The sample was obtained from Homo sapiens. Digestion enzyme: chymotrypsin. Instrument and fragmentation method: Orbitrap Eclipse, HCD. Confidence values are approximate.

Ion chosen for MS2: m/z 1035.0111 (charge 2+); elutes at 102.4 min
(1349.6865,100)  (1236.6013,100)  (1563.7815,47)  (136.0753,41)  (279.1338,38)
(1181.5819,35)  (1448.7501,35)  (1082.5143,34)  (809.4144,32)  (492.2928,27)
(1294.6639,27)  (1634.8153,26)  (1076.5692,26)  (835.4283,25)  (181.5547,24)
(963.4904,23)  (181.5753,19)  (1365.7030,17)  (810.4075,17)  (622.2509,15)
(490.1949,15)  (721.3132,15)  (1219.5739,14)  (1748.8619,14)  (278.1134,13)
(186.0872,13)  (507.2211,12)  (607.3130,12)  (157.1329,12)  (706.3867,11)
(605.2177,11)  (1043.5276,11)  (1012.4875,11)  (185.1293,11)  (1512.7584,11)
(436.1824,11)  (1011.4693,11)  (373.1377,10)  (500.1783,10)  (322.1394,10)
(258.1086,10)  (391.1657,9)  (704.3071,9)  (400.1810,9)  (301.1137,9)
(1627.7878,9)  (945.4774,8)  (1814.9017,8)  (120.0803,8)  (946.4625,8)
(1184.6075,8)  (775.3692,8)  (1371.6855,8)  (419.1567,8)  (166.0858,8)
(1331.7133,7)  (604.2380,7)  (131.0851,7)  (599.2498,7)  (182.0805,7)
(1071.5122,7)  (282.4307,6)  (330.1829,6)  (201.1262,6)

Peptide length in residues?
Peptide length = 20 residues.

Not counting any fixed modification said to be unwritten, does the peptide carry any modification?
None to report.

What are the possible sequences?
1) AIAGEDFAIVASDTRLSEGF (confidence 99%)

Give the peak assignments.
ion	m/z
imm. F	120.0803
a2	157.1329
y1	166.0858
b2	185.1293
b8	775.3692
y7	809.4144
y9	1011.4693
y10	1082.5143
y11	1181.5819
y12	1294.6639
y13	1365.7030
y14	1512.7584
y15	1627.7878